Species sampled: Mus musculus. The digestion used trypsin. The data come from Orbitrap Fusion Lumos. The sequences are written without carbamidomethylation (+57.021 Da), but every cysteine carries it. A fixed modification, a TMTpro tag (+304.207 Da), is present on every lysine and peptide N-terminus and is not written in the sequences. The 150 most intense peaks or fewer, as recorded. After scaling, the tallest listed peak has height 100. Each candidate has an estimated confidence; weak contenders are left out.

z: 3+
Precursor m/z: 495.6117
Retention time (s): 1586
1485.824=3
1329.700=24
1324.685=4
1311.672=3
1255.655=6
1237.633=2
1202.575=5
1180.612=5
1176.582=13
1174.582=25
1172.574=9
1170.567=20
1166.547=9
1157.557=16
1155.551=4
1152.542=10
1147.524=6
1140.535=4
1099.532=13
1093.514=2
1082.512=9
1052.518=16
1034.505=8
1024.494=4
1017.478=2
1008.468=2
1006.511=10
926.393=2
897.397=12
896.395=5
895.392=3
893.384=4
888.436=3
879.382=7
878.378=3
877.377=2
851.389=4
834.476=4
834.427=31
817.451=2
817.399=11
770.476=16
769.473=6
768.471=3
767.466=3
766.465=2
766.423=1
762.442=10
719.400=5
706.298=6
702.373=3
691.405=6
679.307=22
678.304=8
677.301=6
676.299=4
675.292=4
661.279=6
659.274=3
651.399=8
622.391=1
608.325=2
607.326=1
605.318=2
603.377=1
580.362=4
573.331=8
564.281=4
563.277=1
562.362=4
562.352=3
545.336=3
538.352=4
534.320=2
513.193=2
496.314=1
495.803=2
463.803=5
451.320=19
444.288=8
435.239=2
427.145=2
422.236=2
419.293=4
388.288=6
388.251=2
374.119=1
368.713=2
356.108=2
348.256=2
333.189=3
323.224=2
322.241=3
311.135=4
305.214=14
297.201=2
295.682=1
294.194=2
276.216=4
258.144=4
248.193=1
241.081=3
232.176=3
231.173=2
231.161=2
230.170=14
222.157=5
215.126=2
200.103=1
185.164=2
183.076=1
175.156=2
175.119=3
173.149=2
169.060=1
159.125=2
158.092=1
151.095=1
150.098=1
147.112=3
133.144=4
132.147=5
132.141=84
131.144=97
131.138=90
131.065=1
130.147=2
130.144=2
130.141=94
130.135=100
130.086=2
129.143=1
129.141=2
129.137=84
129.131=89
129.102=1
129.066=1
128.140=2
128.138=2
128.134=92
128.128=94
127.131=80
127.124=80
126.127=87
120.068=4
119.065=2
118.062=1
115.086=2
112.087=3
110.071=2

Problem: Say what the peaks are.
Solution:
451.320  y1
580.362  y2
651.399  y3
766.423  y4
231.161  b1++
295.682  b2++
719.400  b3
834.427  b4
1034.505  b6
562.352  y2-H2O
573.331  b2-NH3
702.373  b3-NH3
817.399  b4-NH3
888.436  b5-NH3
1017.478  b6-NH3
562.362  a2
691.405  a3
1006.511  a6
356.108  int EED-H2O
374.119  int EED
112.087  imm(R-NH3)
305.214  whole tag
126.127  tag reporter
127.124  tag reporter
127.131  tag reporter
128.128  tag reporter
128.134  tag reporter
128.138  tag reporter
128.140  tag reporter
129.131  tag reporter
129.137  tag reporter
129.141  tag reporter
129.143  tag reporter
130.135  tag reporter
130.141  tag reporter
130.144  tag reporter
130.147  tag reporter
131.138  tag reporter
131.144  tag reporter
132.141  tag reporter
132.147  tag reporter
133.144  tag reporter

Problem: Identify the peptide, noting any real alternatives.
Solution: REEDAEK
Assignment confidence: 99%

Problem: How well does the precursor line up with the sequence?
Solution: Error in ppm: +0.3 (calculated m/z 495.6115).

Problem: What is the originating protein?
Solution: Splicing factor U2AF 35 kDa subunit (U2af1, Q9D883), residues 119 to 125.